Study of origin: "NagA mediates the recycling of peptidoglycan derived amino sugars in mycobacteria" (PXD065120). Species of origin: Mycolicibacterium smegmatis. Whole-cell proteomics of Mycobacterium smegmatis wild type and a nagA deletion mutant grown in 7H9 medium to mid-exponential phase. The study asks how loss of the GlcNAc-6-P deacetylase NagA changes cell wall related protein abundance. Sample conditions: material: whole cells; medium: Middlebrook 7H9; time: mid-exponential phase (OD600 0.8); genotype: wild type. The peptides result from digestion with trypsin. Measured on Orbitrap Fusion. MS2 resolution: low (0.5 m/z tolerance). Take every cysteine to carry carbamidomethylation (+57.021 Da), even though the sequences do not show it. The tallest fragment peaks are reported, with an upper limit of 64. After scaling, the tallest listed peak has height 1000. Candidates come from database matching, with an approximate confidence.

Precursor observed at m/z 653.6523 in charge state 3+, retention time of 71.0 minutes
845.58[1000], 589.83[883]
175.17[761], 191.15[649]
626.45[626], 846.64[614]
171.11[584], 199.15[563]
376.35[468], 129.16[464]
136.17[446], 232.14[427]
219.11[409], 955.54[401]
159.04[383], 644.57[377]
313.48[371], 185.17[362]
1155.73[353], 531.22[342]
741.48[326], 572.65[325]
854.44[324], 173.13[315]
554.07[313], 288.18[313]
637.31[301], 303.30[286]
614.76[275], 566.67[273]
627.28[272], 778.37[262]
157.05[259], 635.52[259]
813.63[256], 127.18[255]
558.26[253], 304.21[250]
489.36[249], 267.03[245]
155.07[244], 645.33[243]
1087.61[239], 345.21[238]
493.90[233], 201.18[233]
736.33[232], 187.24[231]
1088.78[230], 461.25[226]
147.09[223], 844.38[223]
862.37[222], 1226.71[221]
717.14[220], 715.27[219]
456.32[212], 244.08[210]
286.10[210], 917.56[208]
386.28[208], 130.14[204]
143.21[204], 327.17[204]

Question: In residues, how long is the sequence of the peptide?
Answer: A total of 19 residues.

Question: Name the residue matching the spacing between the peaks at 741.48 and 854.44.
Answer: Observed 112.96, residue mass 113.08, matched to leucine or isoleucine (L/I).

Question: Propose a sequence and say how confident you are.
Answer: {"TPTACAMASLTLDHLSGGR": "99%"}

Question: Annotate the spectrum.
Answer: 175.17 (y1 +R) | 232.14 (y2 +G) | 376.35 (y4 +SG) | 489.36 (y5 +L) | 626.45 (y6 +H) | 741.48 (y7 +D) | 854.44 (y8 +L) | 955.54 (y9 +T) | 1155.73 (y11 +SL) | 386.28 (y11 3+) | 1226.71 (y12 +A) | 554.07 (y16 3+) | 199.15 (b2 +TP) | 531.22 (b5 +TAC) | 736.33 (b14 2+) | 157.05 (y1-H2O) | 493.90 (b10-H2O 2+) | 171.11 (a2) | 715.27 (b7-H2O or y14 2+) | 627.28 (y6 isotope)

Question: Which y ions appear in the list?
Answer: y1, y2, y4, y5, y6, y7, y8, y9, y11, y12 and y16.